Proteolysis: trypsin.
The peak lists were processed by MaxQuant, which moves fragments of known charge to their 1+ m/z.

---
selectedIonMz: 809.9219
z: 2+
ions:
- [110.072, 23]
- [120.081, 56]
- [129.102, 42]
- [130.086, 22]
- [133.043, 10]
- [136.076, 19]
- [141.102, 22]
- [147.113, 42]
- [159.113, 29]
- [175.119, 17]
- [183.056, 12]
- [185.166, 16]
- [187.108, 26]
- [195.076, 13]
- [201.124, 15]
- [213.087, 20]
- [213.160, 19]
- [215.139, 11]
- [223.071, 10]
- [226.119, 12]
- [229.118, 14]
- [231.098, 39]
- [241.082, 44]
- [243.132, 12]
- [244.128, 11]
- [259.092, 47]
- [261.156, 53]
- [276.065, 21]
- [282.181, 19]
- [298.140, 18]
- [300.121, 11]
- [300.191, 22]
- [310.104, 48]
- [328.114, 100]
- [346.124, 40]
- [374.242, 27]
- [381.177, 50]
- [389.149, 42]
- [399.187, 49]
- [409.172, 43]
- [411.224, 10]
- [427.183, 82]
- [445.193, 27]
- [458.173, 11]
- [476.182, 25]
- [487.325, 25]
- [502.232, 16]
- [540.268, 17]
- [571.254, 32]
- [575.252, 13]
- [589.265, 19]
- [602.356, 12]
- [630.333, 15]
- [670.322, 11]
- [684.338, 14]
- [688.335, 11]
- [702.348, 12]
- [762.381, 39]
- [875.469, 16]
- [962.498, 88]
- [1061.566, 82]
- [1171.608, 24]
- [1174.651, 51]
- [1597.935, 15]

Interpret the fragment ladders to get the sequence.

For the precursor at m/z 809.9219 in charge state 2+, the neutral mass is 1617.829 Da.

Reading from the C-terminal end, the y series starts at water plus a proton (19.018):
y1 147.113: +128.095 = K
y2 261.156: +114.043 = N
y3 374.242: +113.086 = L/I
y4 487.325: +113.083 = L/I
y5 602.356: +115.031 = D
y6 762.381: +160.025 = C(+57.02)
y7 875.469: +113.088 = L/I
y8 962.498: +87.029 = S
y9 1061.566: +99.068 = V
y10 1174.651: +113.085 = L/I
Gap between the last y ion and the whole peptide (MH+): 444.19 = a stretch of undetermined residues

b series, N-terminal end first, starting from the mass of a proton (1.007):
b2 259.092: +258.085 = perhaps E + E
b3 346.124: +87.032 = S
b4 445.193: +99.069 = V

Result: {258.085}SVLVSLC(cam)DLLNK, incomplete where a mass is shown. L stands for leucine or isoleucine, which have the same mass.

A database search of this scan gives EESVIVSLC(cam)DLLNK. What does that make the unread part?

Gap 258.085 -> EE (258.085)
The peptide's calculated mass is 1617.828 Da.

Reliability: 99%
Peak labels: 328.11 (b3-H2O) | 962.50 (y8) | 427.18 (b4-H2O) | 1061.57 (y9) | 261.16 (y2) | 1174.65 (y10) | 259.09 (b2) | 241.08 (b2-H2O) | 129.10 (y1-H2O) | 389.15 (int. LC(cam)D) | 147.11 (y1) | 346.12 (b3) | 762.38 (y6) | 231.10 (a2) | 159.11 (int. SV-CO) | 374.24 (y3) | 445.19 (b4) | 187.11 (int. SV) | 487.33 (y4) | 476.18 (int. SLC(cam)D) | 300.19 (int. SVI) | 130.09 (y1-NH3) | 276.07 (int. C(cam)D) | 213.16 (int. VI) | 282.18 (int. SVI-H2O) | 540.27 (b5-H2O) | 185.17 (int. VI-CO) | 502.23 (int. LC(cam)DL) | 875.47 (y7) | 201.12 (int. SL) | 229.12 (int. DL) | 602.36 (y5) | 244.13 (y2-NH3) | 133.04 (immonium C(cam))